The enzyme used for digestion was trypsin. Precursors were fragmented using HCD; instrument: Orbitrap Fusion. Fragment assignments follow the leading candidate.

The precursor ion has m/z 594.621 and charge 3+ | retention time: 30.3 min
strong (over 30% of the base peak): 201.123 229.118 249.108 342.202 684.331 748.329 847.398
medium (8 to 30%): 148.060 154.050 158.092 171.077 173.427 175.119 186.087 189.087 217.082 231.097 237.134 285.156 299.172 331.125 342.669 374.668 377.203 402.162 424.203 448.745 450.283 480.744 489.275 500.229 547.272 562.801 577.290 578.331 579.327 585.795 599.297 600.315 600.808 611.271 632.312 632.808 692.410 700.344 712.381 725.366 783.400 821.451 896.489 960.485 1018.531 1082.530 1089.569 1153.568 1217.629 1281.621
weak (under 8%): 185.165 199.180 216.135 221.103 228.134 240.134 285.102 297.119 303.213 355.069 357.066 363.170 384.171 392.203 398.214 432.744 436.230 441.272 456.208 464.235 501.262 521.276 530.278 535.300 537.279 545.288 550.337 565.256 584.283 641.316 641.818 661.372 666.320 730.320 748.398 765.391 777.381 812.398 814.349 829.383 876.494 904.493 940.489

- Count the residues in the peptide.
  The peptide is 15 residues long.

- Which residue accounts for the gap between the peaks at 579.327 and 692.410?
  With a residue mass of 113.084, leucine or isoleucine (L/I) matches the gap of 113.083.

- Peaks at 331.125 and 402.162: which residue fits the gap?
  Delta = 71.037; match: alanine (A) (residue mass 71.037).

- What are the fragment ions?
  y(1) at 175.119, y(2) at 303.213, y(3) at 450.283, y(4) at 579.327, y(5) at 692.410, y(6) at 821.451, y(8) at 1082.530, y(9) at 1153.568, y(9)^2+ at 577.290, y(10) at 1281.621, y(10)^2+ at 641.316, b(2) at 217.082, b(3) at 331.125, b(4) at 402.162, y(1)-NH3 at 158.092, y(7)-CH4SO at 904.493, y(8)-CH4SO at 1018.531, y(9)-CH4SO at 1089.569, y(9)-CH4SO^2+ at 545.288, y(10)-CH4SO at 1217.629, y(10)-H2O^2+ at 632.312, y(10)-NH3^2+ at 632.808, a(2) at 189.087, NAV internal at 285.156, AVQ internal at 299.172, y(10)^2+ isotope at 641.818

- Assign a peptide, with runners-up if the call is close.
  SENAVQANM[Oxidation]ELEFKR (99%)

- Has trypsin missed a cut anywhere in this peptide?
  Missed cleavages: 1; C-terminal to K14.

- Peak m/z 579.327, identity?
  m/z: 579.327 | Ion: y(4) | Description: the last 4 residues (EFKR), charge 1+